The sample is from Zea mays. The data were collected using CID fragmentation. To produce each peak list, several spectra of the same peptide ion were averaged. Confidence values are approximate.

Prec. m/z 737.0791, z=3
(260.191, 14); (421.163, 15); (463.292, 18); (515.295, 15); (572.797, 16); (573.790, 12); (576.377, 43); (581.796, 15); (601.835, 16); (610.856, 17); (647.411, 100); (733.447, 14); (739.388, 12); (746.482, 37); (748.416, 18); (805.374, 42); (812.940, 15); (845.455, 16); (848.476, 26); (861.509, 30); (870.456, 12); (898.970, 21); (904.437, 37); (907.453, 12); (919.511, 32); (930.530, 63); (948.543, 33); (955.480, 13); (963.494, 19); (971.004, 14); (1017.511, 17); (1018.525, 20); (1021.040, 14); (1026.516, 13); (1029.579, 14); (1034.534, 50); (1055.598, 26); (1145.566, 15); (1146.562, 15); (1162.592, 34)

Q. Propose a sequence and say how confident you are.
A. HIIVIAVDSVQDADFVQVIK
Confidence: 0.99
Lower-ranked matches: none

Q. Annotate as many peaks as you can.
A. 260.19: y2, 463.29: b4, 515.30: b10-H2O^2, 572.80: y10-H2O^2, 576.38: b5, 581.80: y10^2, 647.41: b6, 733.45: y6, 746.48: b7, 848.48: y7, 861.51: b8, 919.51: y8, 930.53: b9-H2O, 948.54: b9, 1017.51: y9-NH3, 1018.53: y9-NH3 13C, 1029.58: b10-H2O, 1034.53: y9, 1145.57: y10-NH3, 1146.56: y10-NH3 13C, 1162.59: y10

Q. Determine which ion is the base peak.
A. For m/z 647.411, the assignment is b6: the first 6 residues (HIIVIA), charge 1+.

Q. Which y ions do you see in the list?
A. y2, y6, y7, y8, y9 and y10.

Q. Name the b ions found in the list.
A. b4, b5, b6, b7, b8 and b9.

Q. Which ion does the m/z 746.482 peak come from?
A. mz=746.482; ion=b7; description=the first 7 residues (HIIVIAV), charge 1+